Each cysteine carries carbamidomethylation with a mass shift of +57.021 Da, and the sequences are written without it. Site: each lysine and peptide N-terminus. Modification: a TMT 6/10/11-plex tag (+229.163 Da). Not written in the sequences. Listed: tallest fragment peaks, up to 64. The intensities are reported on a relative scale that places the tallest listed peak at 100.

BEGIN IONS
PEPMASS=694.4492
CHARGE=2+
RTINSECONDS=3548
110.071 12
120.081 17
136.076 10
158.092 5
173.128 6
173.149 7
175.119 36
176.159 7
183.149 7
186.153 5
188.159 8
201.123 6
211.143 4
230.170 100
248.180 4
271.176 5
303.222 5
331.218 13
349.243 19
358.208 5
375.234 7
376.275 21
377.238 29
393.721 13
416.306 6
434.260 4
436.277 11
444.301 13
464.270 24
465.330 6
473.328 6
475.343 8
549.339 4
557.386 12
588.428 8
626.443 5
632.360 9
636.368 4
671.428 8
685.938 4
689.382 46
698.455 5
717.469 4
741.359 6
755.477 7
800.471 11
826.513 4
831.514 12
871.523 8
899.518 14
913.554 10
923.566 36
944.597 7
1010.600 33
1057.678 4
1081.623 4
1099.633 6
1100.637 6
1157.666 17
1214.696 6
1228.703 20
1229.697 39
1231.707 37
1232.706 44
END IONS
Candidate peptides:
#1 TLINELVK	99%
PTMs: only the fixed ones; Precursor error: -1.0 ppm; Intensity explained: 28%; Bond coverage: 7 of 7; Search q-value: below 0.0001; Species: Mus musculus
Marked peaks:
* 230.170 = cleaved tag
* 303.222 = a1
* 331.218 = b1
* 376.275 = y1
* 416.306 = a2
* 444.301 = b2
* 475.343 = y2
* 557.386 = b3
* 588.428 = y3
* 671.428 = b4
* 685.938 = p-17^2
* 717.469 = y4
* 800.471 = b5
* 831.514 = y5
* 913.554 = b6
* 944.597 = y6
* 1057.678 = y7
Likely also present: FSPAGPILSIR, 2+, precursor 693.92. Ions: y1 175.119, y3 375.234, b2 464.270, b4 632.360, b5 689.382, y6 698.455, y7 755.477, y8 826.513, b7 899.518, y9 923.566, y10 1010.600, b9 1099.633

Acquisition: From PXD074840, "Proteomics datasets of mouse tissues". Sample source (organism): Mus musculus. Recorded for this sample: strain: C57BL/6N; sex: male and female mixed in TMT set. The protein sample was treated with trypsin for digestion. Spectra were acquired by HCD fragmentation; the instrument was Orbitrap Exploris 240.